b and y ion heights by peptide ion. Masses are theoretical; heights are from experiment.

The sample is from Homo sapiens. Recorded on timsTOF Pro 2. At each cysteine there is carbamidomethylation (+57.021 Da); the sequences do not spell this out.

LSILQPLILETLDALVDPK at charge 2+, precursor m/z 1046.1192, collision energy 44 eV
```
m/z=244.166, I=608 <y2>
m/z=314.207, I=250 <b3>
m/z=359.193, I=999 <y3>
m/z=427.292, I=760 <b4>
m/z=458.261, I=869 <y4>
m/z=555.350, I=858 <b5>
m/z=642.382, I=510 <y6>
m/z=757.409, I=369 <y7>
m/z=765.487, I=673 <b7>
m/z=870.493, I=695 <y8>
m/z=878.571, I=337 <b8>
m/z=1100.583, I=695 <y10>
m/z=1213.667, I=98 <y11>
m/z=1326.751, I=554 <y12>
m/z=1536.888, I=239 <y14>
```

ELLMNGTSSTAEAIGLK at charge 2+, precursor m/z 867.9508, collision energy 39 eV
```
m/z=243.134, I=965 <b2>
m/z=317.218, I=662 <y3>
m/z=356.218, I=517 <b3>
m/z=430.302, I=483 <y4>
m/z=501.340, I=831 <y5>
m/z=630.382, I=584 <y6>
m/z=658.323, I=797 <b6>
m/z=701.419, I=685 <y7>
m/z=802.467, I=573 <y8>
m/z=889.499, I=662 <y9>
m/z=1134.600, I=449 <y12>
m/z=1234.562, I=404 <b12>
m/z=1248.643, I=606 <y13>
m/z=1379.683, I=999 <y14>
```

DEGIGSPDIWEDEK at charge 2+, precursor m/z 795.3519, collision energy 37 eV
```
m/z=245.077, I=975 <b2>
m/z=276.155, I=151 <y2>
m/z=302.098, I=999 <b3>
m/z=391.182, I=341 <y3>
m/z=415.182, I=468 <b4>
m/z=472.204, I=452 <b5>
m/z=520.225, I=539 <y4>
m/z=559.236, I=301 <b6>
m/z=656.289, I=634 <b7>
m/z=706.304, I=904 <y5>
m/z=771.316, I=412 <b8>
m/z=819.388, I=389 <y6>
m/z=884.400, I=523 <b9>
m/z=934.415, I=516 <y7>
m/z=1031.468, I=491 <y8>
m/z=1070.479, I=484 <b10>
m/z=1118.500, I=293 <y9>
m/z=1175.521, I=579 <y10>
m/z=1199.521, I=619 <b11>
m/z=1288.606, I=198 <y11>
m/z=1345.627, I=325 <y12>
```

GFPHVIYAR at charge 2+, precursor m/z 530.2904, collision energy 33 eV
```
m/z=409.219, I=813 <y3>
m/z=522.303, I=337 <y4>
m/z=621.372, I=999 <y5>
m/z=651.361, I=267 <b6>
m/z=758.431, I=790 <y6>
m/z=855.484, I=453 <y7>
m/z=885.462, I=105 <b8>
```

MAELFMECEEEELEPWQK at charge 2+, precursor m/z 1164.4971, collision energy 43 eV
```
m/z=275.171, I=484 <y2>
m/z=332.127, I=616 <b3>
m/z=445.212, I=616 <b4>
m/z=461.251, I=535 <y3>
m/z=558.303, I=807 <y4>
m/z=592.280, I=747 <b5>
m/z=687.346, I=999 <y5>
m/z=723.320, I=111 <b6>
m/z=800.430, I=464 <y6>
m/z=929.473, I=293 <y7>
m/z=1058.515, I=272 <y8>
m/z=1141.436, I=898 <b9>
m/z=1187.558, I=262 <y9>
m/z=1270.479, I=494 <b10>
m/z=1316.600, I=404 <y10>
```

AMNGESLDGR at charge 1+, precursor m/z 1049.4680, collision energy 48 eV
```
m/z=232.140, I=658 <y2>
m/z=317.128, I=999 <b3>
m/z=547.283, I=752 <y5>
m/z=590.224, I=282 <b6>
m/z=676.326, I=729 <y6>
m/z=818.335, I=270 <b8>
m/z=847.390, I=235 <y8>
```

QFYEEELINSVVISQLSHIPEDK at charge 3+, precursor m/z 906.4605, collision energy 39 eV
```
m/z=276.134, I=961 <b2>
m/z=413.209, I=645 <y7(2+)>
m/z=439.198, I=847 <b3>
m/z=488.235, I=873 <y4>
m/z=568.240, I=835 <b4>
m/z=601.319, I=569 <y5>
m/z=633.838, I=822 <y11(2+)>
m/z=683.372, I=923 <y12(2+)>
m/z=697.283, I=557 <b5>
m/z=732.906, I=847 <y13(2+)>
m/z=825.410, I=619 <y7>
m/z=826.325, I=126 <b6>
m/z=833.444, I=822 <y15(2+)>
m/z=889.986, I=911 <y16(2+)>
m/z=938.494, I=405 <y8>
m/z=946.528, I=822 <y17(2+)>
m/z=1052.494, I=228 <b8>
m/z=1066.553, I=746 <y9>
m/z=1075.571, I=569 <y19(2+)>
m/z=1115.573, I=126 <b19(2+)>
m/z=1140.092, I=809 <y20(2+)>
m/z=1153.585, I=468 <y10>
m/z=1266.669, I=392 <y11>
m/z=1295.158, I=999 <y22(2+)>
m/z=1365.737, I=569 <y12>
```

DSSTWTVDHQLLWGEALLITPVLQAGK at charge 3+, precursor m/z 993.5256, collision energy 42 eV
```
m/z=275.171, I=999 <y3>
m/z=712.435, I=854 <y7>
m/z=813.483, I=886 <y8>
m/z=878.402, I=886 <b15(2+)>
m/z=913.921, I=902 <b16(2+)>
m/z=926.567, I=758 <y9>
m/z=1083.547, I=774 <b19(2+)>
m/z=1152.735, I=677 <y11>
```